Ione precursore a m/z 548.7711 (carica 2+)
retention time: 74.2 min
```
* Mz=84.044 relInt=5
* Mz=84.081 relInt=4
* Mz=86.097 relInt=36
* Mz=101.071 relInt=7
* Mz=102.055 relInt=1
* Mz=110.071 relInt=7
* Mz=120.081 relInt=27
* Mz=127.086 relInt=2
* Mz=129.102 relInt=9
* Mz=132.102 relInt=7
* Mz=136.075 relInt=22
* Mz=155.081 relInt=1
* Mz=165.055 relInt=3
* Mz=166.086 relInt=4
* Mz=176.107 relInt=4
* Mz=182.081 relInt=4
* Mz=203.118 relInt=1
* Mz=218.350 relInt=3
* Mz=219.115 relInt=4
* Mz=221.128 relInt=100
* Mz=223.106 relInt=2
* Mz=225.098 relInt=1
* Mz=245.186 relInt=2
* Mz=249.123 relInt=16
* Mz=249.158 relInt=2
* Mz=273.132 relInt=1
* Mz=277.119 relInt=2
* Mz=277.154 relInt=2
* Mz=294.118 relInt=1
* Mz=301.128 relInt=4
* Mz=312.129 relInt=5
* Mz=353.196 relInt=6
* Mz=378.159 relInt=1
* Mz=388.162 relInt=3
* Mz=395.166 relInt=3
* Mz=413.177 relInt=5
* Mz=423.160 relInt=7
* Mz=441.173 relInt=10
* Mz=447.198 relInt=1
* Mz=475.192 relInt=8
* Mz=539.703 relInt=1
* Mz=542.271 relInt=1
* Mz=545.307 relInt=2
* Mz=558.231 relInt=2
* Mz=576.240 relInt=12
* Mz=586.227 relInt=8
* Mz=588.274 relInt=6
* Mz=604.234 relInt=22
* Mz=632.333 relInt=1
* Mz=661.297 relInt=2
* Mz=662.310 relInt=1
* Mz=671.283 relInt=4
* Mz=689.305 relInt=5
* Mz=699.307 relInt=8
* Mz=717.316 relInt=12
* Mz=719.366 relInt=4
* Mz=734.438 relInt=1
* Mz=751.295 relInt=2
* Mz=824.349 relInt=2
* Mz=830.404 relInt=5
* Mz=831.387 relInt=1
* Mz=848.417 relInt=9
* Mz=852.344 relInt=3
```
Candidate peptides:
#1 TFESSHYLL [99%]
PTMs: none | Theoretical neutral mass: 1095.5237 Da | Precursor error: +3.6 ppm | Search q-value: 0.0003 | Protein match: DNA damage-binding protein 1 (DDB1, Q16531) | Protein positions: 595-603 | Protein's organism: Homo sapiens | Stretches of unproven order: T1-F2, H6-Y7
Marked peaks:
- imm(E-18), 84.044
- imm(L/I), 86.097
- imm(E), 102.055
- imm(H), 110.071
- imm(F), 120.081
- y1, 132.102
- imm(Y), 136.075
- a2, 221.128
- int(SH), 225.098
- y2, 245.186
- b2, 249.123
- int(YL-28), 249.158
- int(HY-28), 273.132
- int(FE), 277.119
- int(YL), 277.154
- int(SSH-18), 294.118
- int(HY), 301.128
- int(SSH), 312.129
- b3, 378.159
- int(SHY), 388.162
- int(ESSH), 441.173
- int(SSHY), 475.192
- y4, 545.307
- y5, 632.333
- b6-18, 671.283
- y6, 719.366
- y7-18, 830.404
- y7, 848.417
- b7, 852.344

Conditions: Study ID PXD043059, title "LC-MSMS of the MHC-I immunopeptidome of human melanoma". The sample under study is from Homo sapiens. Conditions of this sample: extract: MHC class I immunoprecipitated peptides. Enzyme: none (no digestion step). Instrument of acquisition: orbitrap.